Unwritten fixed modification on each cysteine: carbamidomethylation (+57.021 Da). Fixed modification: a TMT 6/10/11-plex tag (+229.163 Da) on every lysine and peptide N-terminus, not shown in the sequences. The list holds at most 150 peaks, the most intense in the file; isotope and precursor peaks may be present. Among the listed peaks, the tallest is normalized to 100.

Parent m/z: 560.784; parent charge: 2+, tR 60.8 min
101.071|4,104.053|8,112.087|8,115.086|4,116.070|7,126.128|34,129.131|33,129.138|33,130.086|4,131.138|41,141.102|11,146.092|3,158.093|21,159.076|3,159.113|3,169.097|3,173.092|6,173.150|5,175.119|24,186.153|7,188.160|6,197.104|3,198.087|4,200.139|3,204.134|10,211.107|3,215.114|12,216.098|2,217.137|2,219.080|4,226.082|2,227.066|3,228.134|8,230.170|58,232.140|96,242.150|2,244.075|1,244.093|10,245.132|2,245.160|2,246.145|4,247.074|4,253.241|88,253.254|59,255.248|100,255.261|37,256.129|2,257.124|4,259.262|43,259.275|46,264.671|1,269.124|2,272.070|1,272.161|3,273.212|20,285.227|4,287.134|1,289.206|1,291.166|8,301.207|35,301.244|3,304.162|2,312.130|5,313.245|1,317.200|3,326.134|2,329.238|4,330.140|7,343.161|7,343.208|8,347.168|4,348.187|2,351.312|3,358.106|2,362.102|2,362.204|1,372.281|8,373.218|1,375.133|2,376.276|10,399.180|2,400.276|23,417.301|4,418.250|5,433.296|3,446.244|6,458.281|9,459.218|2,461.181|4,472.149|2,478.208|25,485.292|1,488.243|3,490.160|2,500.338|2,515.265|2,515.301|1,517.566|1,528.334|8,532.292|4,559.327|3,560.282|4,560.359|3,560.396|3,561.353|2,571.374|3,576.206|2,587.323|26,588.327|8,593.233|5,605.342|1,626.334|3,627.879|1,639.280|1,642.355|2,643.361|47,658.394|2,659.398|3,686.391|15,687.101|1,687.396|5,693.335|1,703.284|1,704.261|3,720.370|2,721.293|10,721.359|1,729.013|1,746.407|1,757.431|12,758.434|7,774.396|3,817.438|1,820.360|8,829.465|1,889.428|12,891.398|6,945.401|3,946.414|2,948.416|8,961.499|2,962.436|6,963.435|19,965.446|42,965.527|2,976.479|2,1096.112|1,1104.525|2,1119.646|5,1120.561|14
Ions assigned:
175.119	y1
232.140	y2
347.168	y3
478.208	y4
593.233	y5
721.293	y6
820.360	y7
301.207	b1
400.276	b2
528.334	b3
643.361	b4
774.396	b5
889.428	b6
158.093	y1-17
215.114	y2-17
330.140	y3-17
461.181	y4-17
576.206	y5-17
703.284	y6-18
704.261	y6-17
626.334	b4-17
273.212	a1
372.281	a2
500.338	a3
746.407	a5
1120.561	prec
343.161	internal-VQD
362.102	internal-DMD
375.133	internal-QDM
490.160	internal-QDMD
101.071	immonium Q
104.053	immonium M
112.087	immonium R-17
230.170	intact tag
126.128	reporter ion
129.131	reporter ion
129.138	reporter ion
131.138	reporter ion
Possible peptides:
- AVQDMDGR	99%
Mods: only the fixed ones; Backbone bonds with an ion: 7 of 7; Protein: Splicing factor, arginine/serine-rich 7 (MGAL_10B045372, A0A8B6EBA2); Protein positions: 80-87; Protein's organism: Mytilus galloprovincialis; Observed mass: 1119.553 Da; Residues the ladder does not order: none

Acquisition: The origin of the sample is Mytilus galloprovincialis. Experimental condition: material: oocytes; multiplexed conditions: seawater control, DMSO 1.5 M, ethylene glycol 1.5 M, each cryoprotectant with flash freezing or monitored slow freezing; fraction: 1. Enzymatic digestion was performed using trypsin. MS/MS acquired on LTQ Orbitrap Elite.